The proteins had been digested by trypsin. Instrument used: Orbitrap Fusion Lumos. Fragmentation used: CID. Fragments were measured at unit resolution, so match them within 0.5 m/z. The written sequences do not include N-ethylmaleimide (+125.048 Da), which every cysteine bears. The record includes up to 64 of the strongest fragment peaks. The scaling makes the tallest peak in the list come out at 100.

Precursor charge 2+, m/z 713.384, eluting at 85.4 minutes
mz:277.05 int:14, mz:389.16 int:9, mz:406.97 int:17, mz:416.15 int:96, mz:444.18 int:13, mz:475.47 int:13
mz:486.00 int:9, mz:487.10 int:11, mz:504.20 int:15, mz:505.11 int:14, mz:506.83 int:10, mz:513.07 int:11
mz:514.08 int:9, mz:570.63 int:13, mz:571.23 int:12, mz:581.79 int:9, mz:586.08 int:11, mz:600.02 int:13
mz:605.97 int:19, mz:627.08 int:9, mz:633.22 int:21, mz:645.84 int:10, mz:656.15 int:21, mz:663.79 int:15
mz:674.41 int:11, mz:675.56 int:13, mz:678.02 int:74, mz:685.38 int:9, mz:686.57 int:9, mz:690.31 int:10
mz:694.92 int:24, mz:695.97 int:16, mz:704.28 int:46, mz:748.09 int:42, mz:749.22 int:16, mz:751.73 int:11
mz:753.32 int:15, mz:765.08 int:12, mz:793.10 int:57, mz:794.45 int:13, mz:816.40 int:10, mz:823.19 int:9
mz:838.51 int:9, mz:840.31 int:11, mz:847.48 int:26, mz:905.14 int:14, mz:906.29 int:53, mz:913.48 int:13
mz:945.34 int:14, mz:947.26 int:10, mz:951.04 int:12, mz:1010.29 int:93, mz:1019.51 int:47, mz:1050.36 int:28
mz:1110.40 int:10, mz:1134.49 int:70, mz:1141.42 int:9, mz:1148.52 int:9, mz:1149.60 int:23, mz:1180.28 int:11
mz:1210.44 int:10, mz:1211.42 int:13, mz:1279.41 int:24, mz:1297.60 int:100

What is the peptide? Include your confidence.
KYDLIDFDLGVK
Posterior probability: 0.99

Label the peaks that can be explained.
ion	m/z
y11+	1297.60
y4+	416.15
b8+	1010.29
y6+	678.02
y10+	1134.49
y7+	793.10
y8+	906.29
y9+	1019.51
parent-H2O++	704.28
b6+	748.09
b11+	1279.41
b5+	633.22
b3+	406.97
b6+ isotope	749.22
y5-H2O+	513.07
b10+	1180.28

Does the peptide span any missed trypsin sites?
Yes: after K1 (1 in all).